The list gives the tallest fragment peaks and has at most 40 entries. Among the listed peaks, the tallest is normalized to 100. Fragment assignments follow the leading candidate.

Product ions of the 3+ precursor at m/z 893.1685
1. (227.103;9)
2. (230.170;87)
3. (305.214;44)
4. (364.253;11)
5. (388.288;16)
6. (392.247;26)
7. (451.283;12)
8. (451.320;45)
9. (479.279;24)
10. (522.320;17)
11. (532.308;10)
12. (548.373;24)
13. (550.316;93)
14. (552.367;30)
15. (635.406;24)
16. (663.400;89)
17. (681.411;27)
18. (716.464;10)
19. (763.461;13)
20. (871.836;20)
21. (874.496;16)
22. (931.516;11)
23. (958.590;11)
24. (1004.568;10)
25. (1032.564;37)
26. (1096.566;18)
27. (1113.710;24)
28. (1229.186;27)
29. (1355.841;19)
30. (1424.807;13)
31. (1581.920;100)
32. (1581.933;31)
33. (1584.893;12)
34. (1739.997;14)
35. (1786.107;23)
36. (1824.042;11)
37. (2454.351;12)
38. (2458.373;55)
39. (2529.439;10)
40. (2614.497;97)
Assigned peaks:
451.320  y1
552.367  y2
681.411  y3
1113.710  y4
1355.841  y6
1581.933  y8
1739.997  y10
392.247  b1
479.279  b2
550.316  b3
663.400  b4
1096.566  b8
532.308  b3-H2O
874.496  b6-CH4SO
931.516  b7-CH4SO
1032.564  b8-CH4SO
364.253  a1
451.283  a2
522.320  a3
635.406  a4
871.836  p-CH4SO+++
227.103  int. PE
305.214  tag ion
What it could be: {"(tmtpro)-SSAIQM(ox)GTPELEK(tmtpro)ETK(tmtpro)": "99%"}
Mods: a TMTpro tag on the N-terminus, oxidation on M6, a TMTpro tag on K13 and a TMTpro tag on K16
Molecular formula: C97[13C]21H200N22[15N]6O38S
Error: +0.4 ppm
Explained intensity: 55%
Cleavages seen: 11 of 15
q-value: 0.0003
Source protein: A-kinase anchor protein 5 (Akap5, D3YVF0)
Residues whose order the peaks leave open: Q5-M6, G7-T8, P9-E10, L11-E12

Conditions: Taxonomy: Mus musculus. Experimental condition: strain: C57BL/6J; genotype: wild type; mixed in run: ages 6, 15, 24 and 30 months. The sample was digested using trypsin. The experiment used Orbitrap Fusion Lumos as its mass spectrometer.